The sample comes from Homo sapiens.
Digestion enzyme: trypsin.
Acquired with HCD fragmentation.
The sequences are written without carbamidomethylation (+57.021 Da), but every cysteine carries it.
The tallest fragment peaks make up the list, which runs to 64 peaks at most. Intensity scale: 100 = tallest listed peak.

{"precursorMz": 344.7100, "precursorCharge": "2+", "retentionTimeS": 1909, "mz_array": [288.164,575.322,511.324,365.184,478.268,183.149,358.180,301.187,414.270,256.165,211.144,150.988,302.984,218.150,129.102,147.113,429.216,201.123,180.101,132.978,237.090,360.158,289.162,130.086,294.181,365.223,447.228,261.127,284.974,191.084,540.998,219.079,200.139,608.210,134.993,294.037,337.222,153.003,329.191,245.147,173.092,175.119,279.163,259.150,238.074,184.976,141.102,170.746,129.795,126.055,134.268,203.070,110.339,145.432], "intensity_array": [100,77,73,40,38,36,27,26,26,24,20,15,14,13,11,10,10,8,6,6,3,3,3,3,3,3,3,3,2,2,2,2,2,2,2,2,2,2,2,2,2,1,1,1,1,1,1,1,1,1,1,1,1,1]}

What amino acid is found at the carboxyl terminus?
Residue: lysine (K).

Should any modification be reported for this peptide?
Yes. To report: oxidation on M4.

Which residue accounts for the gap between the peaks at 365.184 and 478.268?
The gap is 113.084, which matches leucine or isoleucine (L/I), residue mass 113.084.

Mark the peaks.
147.113 is y(1) +K; 218.150 is y(2) +A; 365.184 is y(3) +M[Oxidation]; 478.268 is y(4) +I; 575.322 is y(5) +P; 288.164 is y(5)²⁺; 211.144 is b(2) +IP; 129.102 is y(1)-H2O; 130.086 is y(1)-NH3; 200.139 is y(2)-H2O; 201.123 is y(2)-NH3; 301.187 is y(3)-CH4SO; 414.270 is y(4)-CH4SO; 511.324 is y(5)-CH4SO; 256.165 is y(5)-CH4SO²⁺; 183.149 is a(2); 191.084 is internal M[Oxidation]A-CO; 219.079 is internal M[Oxidation]A; 261.127 is internal IM[Oxidation]; 358.180 is internal PIM[Oxidation]; 429.216 is internal PIM[Oxidation]A

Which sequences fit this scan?
IPIM[Oxidation]AK (90%)

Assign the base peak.
Peak at m/z 288.164, assigned y(5)²⁺: the last 5 residues (PIMAK), charge 2+.